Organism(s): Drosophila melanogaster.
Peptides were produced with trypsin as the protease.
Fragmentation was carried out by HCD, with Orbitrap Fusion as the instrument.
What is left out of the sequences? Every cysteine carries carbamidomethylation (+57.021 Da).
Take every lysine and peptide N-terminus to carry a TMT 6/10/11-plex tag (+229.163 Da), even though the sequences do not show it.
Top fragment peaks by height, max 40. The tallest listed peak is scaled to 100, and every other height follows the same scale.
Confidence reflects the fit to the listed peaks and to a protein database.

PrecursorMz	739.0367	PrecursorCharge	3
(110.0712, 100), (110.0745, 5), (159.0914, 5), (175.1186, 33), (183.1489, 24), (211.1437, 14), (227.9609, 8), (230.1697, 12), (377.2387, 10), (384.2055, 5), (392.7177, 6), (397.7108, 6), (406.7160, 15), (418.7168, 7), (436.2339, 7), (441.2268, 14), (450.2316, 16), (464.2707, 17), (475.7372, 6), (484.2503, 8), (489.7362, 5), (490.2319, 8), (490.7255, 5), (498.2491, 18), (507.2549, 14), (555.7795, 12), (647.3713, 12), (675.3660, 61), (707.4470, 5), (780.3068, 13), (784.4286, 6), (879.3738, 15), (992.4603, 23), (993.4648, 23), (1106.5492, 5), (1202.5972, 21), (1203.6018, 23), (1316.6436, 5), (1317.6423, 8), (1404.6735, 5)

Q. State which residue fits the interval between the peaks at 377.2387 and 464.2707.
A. The residue matching the gap of 87.0320 is serine (S), residue mass 87.0320.

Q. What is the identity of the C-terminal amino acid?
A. Arginine, symbol R.

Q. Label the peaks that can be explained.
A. 175.1186 = y1 +R | 780.3068 = y6 | 879.3738 = y7 +V | 992.4603 = y8 +I | 1202.5972 = y10 +PI | 1316.6436 = y11 +N | 377.2387 = b1 +F | 464.2707 = b2 +S | 675.3660 = b4 +PN | 406.7160 = b5^2 +H | 450.2316 = b6^2 +S | 507.2549 = b7^2 +N | 555.7795 = b8^2 +P | 397.7108 = b5-H2O^2 | 441.2268 = b6-H2O^2 | 498.2491 = b7-H2O^2 | 647.3713 = a4 | 183.1489 = internal PI-CO | 211.1437 = internal PI | 110.0712 = H immonium | 159.0914 = W immonium | 230.1697 = tag ion | 993.4648 = y8 M+1 | 1203.6018 = y10 M+1 | 1317.6423 = y11 M+1

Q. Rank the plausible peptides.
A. FSPNHSNPIIVSCGWDR
Est. probability: 99%
Competing matches: n/a